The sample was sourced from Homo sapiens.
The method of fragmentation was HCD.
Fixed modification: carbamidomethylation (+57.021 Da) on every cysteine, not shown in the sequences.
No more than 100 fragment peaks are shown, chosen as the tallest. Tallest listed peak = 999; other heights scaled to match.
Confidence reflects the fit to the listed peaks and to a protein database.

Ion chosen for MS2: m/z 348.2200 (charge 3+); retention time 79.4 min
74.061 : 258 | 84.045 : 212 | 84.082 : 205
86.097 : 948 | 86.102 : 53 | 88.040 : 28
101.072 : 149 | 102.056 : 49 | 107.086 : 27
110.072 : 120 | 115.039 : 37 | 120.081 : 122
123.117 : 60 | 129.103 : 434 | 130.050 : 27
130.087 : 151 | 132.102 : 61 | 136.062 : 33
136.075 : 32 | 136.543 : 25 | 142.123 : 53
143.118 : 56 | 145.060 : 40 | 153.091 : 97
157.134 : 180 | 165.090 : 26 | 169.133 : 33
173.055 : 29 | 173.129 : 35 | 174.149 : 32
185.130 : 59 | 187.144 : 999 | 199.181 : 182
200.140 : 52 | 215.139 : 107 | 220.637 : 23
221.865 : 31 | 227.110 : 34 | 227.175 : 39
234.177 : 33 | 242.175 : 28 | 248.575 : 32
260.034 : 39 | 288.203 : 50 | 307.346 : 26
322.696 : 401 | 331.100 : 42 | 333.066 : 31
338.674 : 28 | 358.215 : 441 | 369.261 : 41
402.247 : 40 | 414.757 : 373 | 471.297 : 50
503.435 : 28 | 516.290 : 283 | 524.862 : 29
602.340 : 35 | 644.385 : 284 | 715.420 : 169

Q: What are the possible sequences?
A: TLLAKNNRL 99%

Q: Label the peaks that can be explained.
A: a1 (74.061); imm. K-NH3 (84.082); imm. L/I (86.097); y1 (132.102); int. LA-CO (157.134); int. LA (185.130); a2 (187.144); int. LL-CO (199.181); int. AK (200.140); b2 (215.139); int. LL (227.175); y2 (288.203); y5^2+ (322.696); y6^2+ (358.215); y3 (402.247); y7^2+ (414.757); y8^2+ (471.297); y4 (516.290); y5 (644.385); y6 (715.420)

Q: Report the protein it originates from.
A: Leucine-rich repeat-containing protein 58 (LRRC58, Q96CX6), residues 95 to 103.

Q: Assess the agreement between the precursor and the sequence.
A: m/z calculated: 348.2171. Resulting error: +8.3 ppm.

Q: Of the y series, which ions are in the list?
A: y1, y2, y3, y4, y5, y6, y7 and y8.

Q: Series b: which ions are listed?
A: b2.